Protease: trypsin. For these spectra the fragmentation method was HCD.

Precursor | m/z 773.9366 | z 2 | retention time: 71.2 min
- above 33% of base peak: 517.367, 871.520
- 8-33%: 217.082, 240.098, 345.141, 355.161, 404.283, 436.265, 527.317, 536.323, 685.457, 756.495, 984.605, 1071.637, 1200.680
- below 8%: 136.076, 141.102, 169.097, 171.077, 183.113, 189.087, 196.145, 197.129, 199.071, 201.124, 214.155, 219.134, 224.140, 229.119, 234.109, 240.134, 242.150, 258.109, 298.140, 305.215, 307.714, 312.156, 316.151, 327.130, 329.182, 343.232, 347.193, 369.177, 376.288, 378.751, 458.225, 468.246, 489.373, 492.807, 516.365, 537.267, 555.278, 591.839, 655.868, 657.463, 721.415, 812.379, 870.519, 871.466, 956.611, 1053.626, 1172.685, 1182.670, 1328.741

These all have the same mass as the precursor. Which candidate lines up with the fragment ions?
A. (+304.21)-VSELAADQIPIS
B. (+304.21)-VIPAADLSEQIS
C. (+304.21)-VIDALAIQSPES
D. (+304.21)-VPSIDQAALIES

Candidate B, (+304.21)-VIPAADLSEQIS. Count of matched b and y ions: 3 for A, 11 for B, 2 for C and 1 for D.

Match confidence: confident, 99%
Assigned peaks: 219.134 y_2, 347.193 y_3, 404.283 b_1, 517.367 b_2, 685.457 b_4, 756.495 b_5, 871.520 b_6, 984.605 b_7, 1071.637 b_8, 1200.680 b_9, 1328.741 b_10, 201.124 y_2-H2O, 329.182 y_3-H2O, 458.225 y_4-H2O, 1053.626 b_8-H2O, 1182.670 b_9-H2O, 376.288 a_1, 489.373 a_2, 657.463 a_4, 956.611 a_7, 1172.685 a_9, 141.102 internal PA-CO, 169.097 internal PA, 189.087 internal SE-CO, 199.071 internal SE-H2O, 214.155 internal QI-CO, 217.082 internal SE, 229.119 internal DL, 240.098 internal EQ-H2O, 240.134 internal PAA, 242.150 internal QI, 258.109 internal EQ, 298.140 internal DLS-H2O, 316.151 internal DLS, 327.130 internal SEQ-H2O, 345.141 internal SEQ, 355.161 internal PAAD, 468.246 internal PAADL, 555.278 internal PAADLS, 305.215 tag ion